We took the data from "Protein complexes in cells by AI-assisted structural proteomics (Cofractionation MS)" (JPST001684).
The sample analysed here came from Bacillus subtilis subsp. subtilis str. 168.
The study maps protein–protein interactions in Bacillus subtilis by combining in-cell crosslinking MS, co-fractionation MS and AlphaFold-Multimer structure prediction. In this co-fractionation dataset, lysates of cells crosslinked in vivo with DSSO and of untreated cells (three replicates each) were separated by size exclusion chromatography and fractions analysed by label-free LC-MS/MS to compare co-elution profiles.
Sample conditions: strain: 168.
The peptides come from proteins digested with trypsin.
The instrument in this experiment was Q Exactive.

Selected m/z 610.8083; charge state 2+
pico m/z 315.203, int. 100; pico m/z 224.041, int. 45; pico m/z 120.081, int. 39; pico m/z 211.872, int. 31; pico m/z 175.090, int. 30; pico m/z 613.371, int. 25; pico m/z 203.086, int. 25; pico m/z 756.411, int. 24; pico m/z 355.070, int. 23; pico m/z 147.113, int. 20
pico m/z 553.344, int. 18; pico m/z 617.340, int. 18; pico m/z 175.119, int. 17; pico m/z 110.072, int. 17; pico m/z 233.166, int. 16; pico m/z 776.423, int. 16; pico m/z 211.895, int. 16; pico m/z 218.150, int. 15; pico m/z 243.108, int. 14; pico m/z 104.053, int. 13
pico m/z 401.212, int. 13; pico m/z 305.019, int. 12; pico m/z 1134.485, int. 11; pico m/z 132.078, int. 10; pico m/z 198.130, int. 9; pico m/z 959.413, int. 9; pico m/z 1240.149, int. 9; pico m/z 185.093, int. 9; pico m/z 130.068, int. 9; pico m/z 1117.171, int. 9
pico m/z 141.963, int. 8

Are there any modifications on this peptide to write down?
None.

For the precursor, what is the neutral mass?
Neutral mass = 2 × (m/z − 1.00728) = 1219.602 Da.

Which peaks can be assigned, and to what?
y1 at 147.113; y2 at 218.150; y3 at 315.203; y6 at 613.371; y7 at 776.423; b2 at 203.086; a2 at 175.090; imm. M at 104.053

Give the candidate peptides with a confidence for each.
{"MANQYGLQPAK": "99%"}